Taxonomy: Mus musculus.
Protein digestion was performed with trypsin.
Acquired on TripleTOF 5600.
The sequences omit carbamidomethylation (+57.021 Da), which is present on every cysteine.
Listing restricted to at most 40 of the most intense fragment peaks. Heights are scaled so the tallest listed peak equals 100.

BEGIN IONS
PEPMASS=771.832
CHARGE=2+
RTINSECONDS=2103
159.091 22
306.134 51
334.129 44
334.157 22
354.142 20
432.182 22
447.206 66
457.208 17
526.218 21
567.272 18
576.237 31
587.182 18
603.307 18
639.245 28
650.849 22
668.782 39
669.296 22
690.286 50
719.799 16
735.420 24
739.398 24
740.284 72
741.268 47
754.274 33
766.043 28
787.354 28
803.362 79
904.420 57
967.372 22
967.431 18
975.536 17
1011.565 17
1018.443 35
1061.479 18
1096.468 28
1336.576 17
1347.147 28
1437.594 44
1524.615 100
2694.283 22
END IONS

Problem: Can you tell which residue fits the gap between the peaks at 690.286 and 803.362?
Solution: The two peaks differ by 113.076; this matches leucine or isoleucine (L/I), residue mass 113.084.

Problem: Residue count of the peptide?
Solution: Peptide length = 13 residues.

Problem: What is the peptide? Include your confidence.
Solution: M[Oxidation]WIENITNGNM[Oxidation]TS (confidence 0.98)

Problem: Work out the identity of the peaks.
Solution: 159.091 immonium W, 447.206 b3+, 639.245 y6+, 690.286 b5+, 740.284 y7+, 803.362 b6+, 904.420 b7+, 967.431 y9+, 1096.468 y10+, 1336.576 b11+, 1437.594 b12+